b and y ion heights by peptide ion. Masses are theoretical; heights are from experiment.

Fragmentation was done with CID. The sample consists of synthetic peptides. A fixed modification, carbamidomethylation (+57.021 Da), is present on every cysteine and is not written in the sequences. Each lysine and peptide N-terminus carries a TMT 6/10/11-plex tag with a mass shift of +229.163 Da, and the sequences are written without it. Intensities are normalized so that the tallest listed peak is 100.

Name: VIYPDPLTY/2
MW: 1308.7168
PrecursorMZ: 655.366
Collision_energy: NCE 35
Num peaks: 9
283.13 39 y2
442.32 17 b2
493.27 39 y4
605.39 33 b3
705.35 28 y6
817.47 100 b5
868.41 17 y7
1027.60 89 b7
1128.65 11 b8

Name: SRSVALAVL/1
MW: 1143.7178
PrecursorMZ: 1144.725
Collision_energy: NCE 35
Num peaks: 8
473.30 13 b2
560.34 3 b3
659.40 9 b4
730.44 14 b5
828.53 9 y8
843.52 20 b6
914.56 53 b7
1013.63 100 b8

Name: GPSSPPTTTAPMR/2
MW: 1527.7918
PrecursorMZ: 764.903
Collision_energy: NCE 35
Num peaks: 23
287.19 18 b1
384.24 2 b2
403.21 11 y3
471.28 17 b3
474.25 11 y4
486.25 7 y9++
529.77 2 y10++
558.31 59 b4
575.30 8 y5
621.81 2 y12++
655.36 1 b5
676.34 7 y6
777.39 2 y7
853.46 7 b7
874.45 13 y8
954.51 13 b8
971.50 100 y9
1055.56 16 b9
1058.53 17 y10
1126.59 40 b10
1145.56 4 y11
1242.61 38 y12
1354.69 12 b12

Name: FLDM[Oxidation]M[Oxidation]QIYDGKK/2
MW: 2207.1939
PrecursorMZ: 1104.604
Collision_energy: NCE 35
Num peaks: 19
376.28 3 y1
377.24 3 b1
490.32 3 b2
605.35 25 b3
790.56 100 y3
802.43 7 y9++
899.42 1 b5
905.58 4 y4
916.97 3 b11++
1027.48 7 b6
1068.65 6 y5
1140.56 3 b7
1181.73 3 y6
1303.63 3 b8
1418.65 43 b9
1475.67 3 b10
1603.86 9 y9
1718.89 1 y10
1832.93 3 b11

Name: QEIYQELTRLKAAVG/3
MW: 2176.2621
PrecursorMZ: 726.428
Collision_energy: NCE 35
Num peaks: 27
358.23 19 b1
472.32 7 y7++
487.27 48 b2
522.84 19 y8++
579.38 100 y9++
600.36 60 b3
643.90 5 y10++
674.44 33 y5
695.88 50 b9++
707.93 19 y11++
752.42 7 b10++
763.42 29 b4
787.52 29 y6
789.46 43 y12++
846.01 88 y13++
891.48 29 b5
910.53 93 y14++
931.05 5 b11++
943.62 5 y7
966.57 26 b12++
1002.09 45 b13++
1020.52 57 b6
1044.67 5 y8
1133.60 10 b7
1157.76 2 y9
1234.65 5 b8
1503.84 2 b10

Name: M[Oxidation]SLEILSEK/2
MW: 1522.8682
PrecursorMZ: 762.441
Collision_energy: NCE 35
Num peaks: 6
376.28 100 y1
592.35 100 y3
705.43 50 y4
706.36 50 b4
818.52 50 y5
819.45 50 b5

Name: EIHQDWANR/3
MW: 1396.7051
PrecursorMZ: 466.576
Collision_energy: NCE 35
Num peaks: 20
175.12 7 y1
273.64 5 y4++
289.16 14 y2
305.18 33 b3++
331.16 4 y5++
359.21 53 b1
360.20 43 y3
369.21 76 b4++
395.19 19 y6++
426.72 100 b5++
472.30 43 b2
520.26 40 y8++
546.28 72 y4
555.28 6 b7++
609.36 94 b3
612.30 15 b8++
661.31 73 y5
737.41 1 b4
789.36 35 y6
852.44 1 b5

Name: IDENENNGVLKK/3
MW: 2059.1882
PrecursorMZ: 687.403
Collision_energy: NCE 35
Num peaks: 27
343.25 25 b1
367.27 12 y2++
376.28 62 y1
423.81 29 y3++
458.28 92 b2
473.35 25 y4++
501.86 33 y5++
558.88 17 y6++
587.32 33 b3
615.90 50 y7++
680.42 17 y8++
701.37 12 b4
733.53 33 y2
737.44 38 y9++
801.96 100 y10++
830.41 42 b5
842.97 62 b11++
846.62 42 y3
859.48 67 y11++
944.45 79 b6
945.69 8 y4
1002.71 12 y5
1058.50 25 b7
1115.52 17 b8
1116.75 17 y6
1214.59 33 b9
1327.67 4 b10

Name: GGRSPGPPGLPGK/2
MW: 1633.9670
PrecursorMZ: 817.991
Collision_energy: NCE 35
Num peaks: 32
287.19 1 b1
344.21 2 b2
376.28 19 y1
433.30 5 y2
468.27 1 b8++
496.78 3 b9++
500.31 19 b3
524.82 1 y9++
530.35 100 y3
553.32 7 b10++
568.34 2 y10++
587.35 15 b4
601.85 2 b11++
630.36 4 b12++
643.43 8 y4
646.39 4 y11++
674.90 7 y12++
684.40 3 b5
700.46 6 y5
741.42 25 b6
797.51 15 y6
838.47 4 b7
894.56 26 y7
935.53 1 b8
951.58 11 y8
992.55 6 b9
1048.64 43 y9
1105.63 57 b10
1135.67 11 y10
1202.68 1 b11
1259.71 5 b12
1348.79 1 y12

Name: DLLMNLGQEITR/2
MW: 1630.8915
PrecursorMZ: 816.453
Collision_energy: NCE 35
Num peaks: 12
276.17 4 y2
345.20 90 b1
389.25 21 y3
408.73 2 y7++
458.28 79 b2
465.75 7 y8++
518.29 10 y4
571.37 100 b3
587.82 1 y10++
646.35 8 y5
702.41 63 b4
703.37 71 y6